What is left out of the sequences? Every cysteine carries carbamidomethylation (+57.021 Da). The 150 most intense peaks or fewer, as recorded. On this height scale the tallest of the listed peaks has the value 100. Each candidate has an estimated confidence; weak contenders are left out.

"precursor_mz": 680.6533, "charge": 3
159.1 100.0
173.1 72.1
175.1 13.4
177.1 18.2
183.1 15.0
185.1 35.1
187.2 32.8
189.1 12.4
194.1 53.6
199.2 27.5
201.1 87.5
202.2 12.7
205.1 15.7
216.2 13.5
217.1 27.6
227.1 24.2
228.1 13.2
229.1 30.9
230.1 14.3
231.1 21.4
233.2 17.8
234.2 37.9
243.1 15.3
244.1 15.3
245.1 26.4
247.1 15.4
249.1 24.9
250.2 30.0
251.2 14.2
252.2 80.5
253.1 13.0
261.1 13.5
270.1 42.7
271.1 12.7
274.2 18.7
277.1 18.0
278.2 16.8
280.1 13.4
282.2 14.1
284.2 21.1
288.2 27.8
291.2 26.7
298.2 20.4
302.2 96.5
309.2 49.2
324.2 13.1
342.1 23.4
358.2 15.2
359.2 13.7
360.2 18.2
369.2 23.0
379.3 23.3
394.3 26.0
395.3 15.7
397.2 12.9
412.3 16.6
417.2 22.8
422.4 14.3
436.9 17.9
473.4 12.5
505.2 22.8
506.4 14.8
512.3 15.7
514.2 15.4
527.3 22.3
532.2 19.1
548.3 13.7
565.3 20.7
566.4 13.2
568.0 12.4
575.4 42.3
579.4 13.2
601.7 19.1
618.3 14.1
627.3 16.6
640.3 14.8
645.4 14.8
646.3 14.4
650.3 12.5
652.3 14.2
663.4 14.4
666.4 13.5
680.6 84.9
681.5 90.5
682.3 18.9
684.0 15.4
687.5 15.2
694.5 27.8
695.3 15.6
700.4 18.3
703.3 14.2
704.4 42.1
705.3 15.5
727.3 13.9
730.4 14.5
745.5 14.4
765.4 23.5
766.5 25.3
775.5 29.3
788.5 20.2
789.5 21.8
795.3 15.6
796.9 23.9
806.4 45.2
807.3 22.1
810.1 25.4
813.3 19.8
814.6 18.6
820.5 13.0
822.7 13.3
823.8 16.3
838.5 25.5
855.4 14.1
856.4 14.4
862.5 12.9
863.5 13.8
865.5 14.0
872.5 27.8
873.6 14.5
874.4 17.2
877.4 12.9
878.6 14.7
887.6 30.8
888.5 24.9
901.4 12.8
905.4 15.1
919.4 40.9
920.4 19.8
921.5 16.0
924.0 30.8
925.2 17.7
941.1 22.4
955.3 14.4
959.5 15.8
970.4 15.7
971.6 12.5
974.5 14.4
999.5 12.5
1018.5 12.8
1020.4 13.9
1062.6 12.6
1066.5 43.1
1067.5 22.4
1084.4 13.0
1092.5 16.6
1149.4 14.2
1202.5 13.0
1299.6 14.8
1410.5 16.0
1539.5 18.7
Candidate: GK(+8.01)DIEDGDK(+8.01)FICNDDFK(+8.01), probability 0.99
Chemical formula: C68[13C]18H130N16[15N]6O32S | Mass error: +0.6 ppm
Fragment assignments:
m/z 302.2: y2
m/z 417.2: y3
m/z 532.2: y4
m/z 646.3: y5
m/z 806.4: y6
m/z 919.4: y7
m/z 1066.5: y8
m/z 1202.5: y9
m/z 745.5: y12++
m/z 810.1: y13++
m/z 924.0: y15++
m/z 194.1: b2
m/z 309.2: b3
m/z 422.4: b4
m/z 666.4: b6
m/z 838.5: b8
m/z 974.5: b9
m/z 901.4: y7-H2O
m/z 177.1: b2-NH3
m/z 291.2: b3-H2O
m/z 807.3: y6 13C
m/z 920.4: y7 13C
m/z 1067.5: y8 13C

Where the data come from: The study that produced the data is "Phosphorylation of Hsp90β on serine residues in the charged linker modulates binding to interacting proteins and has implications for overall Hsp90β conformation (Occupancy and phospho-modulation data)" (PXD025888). In terms of species, the sample is from Homo sapiens. Data were collected on Orbitrap Fusion. Fragment tolerance: 0.5 m/z.